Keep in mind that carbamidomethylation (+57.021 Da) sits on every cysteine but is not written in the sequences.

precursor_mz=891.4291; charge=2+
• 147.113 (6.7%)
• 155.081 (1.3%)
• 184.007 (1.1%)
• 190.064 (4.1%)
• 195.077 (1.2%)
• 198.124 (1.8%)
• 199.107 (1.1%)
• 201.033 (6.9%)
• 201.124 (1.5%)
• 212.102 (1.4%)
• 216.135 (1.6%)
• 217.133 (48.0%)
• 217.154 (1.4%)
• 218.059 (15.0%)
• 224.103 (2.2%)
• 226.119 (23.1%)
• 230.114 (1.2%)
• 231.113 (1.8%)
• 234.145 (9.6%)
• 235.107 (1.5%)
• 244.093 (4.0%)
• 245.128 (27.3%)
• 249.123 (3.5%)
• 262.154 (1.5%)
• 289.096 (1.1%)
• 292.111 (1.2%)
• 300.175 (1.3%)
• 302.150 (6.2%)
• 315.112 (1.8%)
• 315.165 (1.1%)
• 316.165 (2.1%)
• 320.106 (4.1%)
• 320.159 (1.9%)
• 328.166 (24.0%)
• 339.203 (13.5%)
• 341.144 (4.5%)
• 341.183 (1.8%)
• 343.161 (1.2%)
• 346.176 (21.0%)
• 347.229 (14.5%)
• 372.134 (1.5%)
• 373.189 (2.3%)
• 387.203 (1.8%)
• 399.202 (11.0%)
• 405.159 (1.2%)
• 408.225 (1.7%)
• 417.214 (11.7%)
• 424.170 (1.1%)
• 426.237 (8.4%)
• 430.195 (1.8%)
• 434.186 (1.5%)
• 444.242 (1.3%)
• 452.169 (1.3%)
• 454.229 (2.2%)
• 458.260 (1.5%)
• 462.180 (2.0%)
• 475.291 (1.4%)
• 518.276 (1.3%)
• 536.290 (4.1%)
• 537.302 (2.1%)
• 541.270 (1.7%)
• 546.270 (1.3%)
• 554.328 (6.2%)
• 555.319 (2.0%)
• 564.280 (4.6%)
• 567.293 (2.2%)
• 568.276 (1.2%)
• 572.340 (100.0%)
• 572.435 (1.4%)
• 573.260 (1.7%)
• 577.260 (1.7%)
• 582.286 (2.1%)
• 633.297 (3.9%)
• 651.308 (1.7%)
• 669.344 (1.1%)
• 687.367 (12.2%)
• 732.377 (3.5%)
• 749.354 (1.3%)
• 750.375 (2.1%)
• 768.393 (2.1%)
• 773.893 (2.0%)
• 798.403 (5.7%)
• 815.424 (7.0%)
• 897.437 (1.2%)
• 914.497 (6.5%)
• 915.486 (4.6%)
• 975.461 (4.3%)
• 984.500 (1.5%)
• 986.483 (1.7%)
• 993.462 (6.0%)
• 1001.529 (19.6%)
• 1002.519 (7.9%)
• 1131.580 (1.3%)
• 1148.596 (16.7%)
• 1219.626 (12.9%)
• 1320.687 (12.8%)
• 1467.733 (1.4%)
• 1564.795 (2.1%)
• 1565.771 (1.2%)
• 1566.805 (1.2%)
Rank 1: GCPFTAFSVQDPQLSK (0.99)
Mods: only the fixed ones; Chemical formula: C79H120N20O25S; Calculated monoisotopic mass: 1780.8454 Da; Precursor mass error: -1.0 ppm; Matched intensity: 80%; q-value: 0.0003; Taxon: Equus caballus; Order not fixed by the main ion series: G1-C2
Identified fragments: 147.113 = y1; 234.145 = y2; 347.229 = y3; 475.291 = y4; 572.340 = y5; 687.367 = y6; 815.424 = y7; 914.497 = y8; 1001.529 = y9; 1148.596 = y10; 1219.626 = y11; 1320.687 = y12; 1467.733 = y13; 1564.795 = y14; 218.059 = b2; 315.112 = b3; 462.180 = b4; 216.135 = y2-H2O; 458.260 = y4-NH3; 554.328 = y5-H2O; 555.319 = y5-NH3; 798.403 = y7-NH3; 984.500 = y9-NH3; 773.893 = y14-H2O(2+); 190.064 = a2; 434.186 = a4; 198.124 = int(PQ-CO); 201.124 = int(LS); 217.133 = int(PF-CO); 226.119 = int(PQ); 231.113 = int(FT-H2O); 235.107 = int(FS); 244.093 = int(QD); 245.128 = int(PF); 249.123 = int(FT); 302.150 = int(FTA-H2O); 315.165 = int(SVQ); 320.159 = int(FTA); 328.166 = int(PFT-H2O); 339.203 = int(PQL); 341.144 = int(QDP); 343.161 = int(VQD); 346.176 = int(PFT); 405.159 = int(CPF); 417.214 = int(PFTA); 426.237 = int(PQLS); 430.195 = int(SVQD); 454.229 = int(DPQL); 564.280 = int(PFTAF)

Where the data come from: The sample originates from Equus caballus. The peptides come from proteins digested with trypsin. Fragmented by HCD.